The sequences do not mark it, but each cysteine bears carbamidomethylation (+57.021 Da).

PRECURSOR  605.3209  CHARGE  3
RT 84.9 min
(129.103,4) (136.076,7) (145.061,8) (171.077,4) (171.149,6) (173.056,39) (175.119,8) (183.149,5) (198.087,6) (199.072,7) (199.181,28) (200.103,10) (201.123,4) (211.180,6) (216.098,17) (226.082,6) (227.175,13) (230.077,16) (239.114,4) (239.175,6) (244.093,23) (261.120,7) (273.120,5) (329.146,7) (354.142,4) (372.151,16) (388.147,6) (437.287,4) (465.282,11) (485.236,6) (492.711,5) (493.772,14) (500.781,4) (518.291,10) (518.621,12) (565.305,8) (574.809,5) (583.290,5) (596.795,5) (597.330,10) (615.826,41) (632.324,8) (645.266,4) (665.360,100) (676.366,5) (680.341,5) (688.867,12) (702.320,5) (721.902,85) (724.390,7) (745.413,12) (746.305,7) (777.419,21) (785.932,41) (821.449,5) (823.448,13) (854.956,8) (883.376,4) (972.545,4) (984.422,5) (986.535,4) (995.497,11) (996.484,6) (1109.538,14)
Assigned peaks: y1 +R = 175.119 | y8²⁺ = 500.781 | y9²⁺ +E = 565.305 | y10²⁺ +T = 615.826 | y11²⁺ +V = 665.360 | y12²⁺ +I = 721.902 | y13²⁺ +Q = 785.932 | y14²⁺ +A = 821.449 | b2 +N(+0.98)G = 173.056 | b3 +A = 244.093 | b4 +Q = 372.151 | b5 +I = 485.236 | y13-NH3²⁺ = 777.419 | b3-H2O = 226.082 | b4-H2O = 354.142 | a2 = 145.061 | a3 = 216.098 | int(AQ) = 200.103 | int(VT) = 201.123
Interpretation: N(+0.98)GAQIVTEELEALNRR (0.98)
Modified residues: deamidation on N1
Formula: C75H128N24O28
Theoretical neutral mass: 1812.9330 Da
Precursor error: +4.3 ppm
Matched intensity: 56%
Backbone bonds with an ion: 8 of 15
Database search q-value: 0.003
Source protein: Vab-10 (WBGene00097822, A0A2A6BT21)
Protein's organism: Pristionchus pacificus
Observed mass: 1812.941 Da
Order taken from the database: N1-G2, E9-R15

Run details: The study covers Caenorhabditis briggsae and Pristionchus pacificus. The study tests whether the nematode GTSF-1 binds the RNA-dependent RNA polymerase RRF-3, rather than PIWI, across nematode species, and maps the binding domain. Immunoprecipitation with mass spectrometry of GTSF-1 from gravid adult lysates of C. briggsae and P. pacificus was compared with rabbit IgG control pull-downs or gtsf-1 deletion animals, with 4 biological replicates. Experimental condition: material: whole animals (gravid adults); genotype: wild type; treatment: IgG control (rabbit IgG); time: adult; extract: immunoprecipitation. Digestion protease: trypsin. How were the spectra acquired? On Q Exactive Plus, using HCD.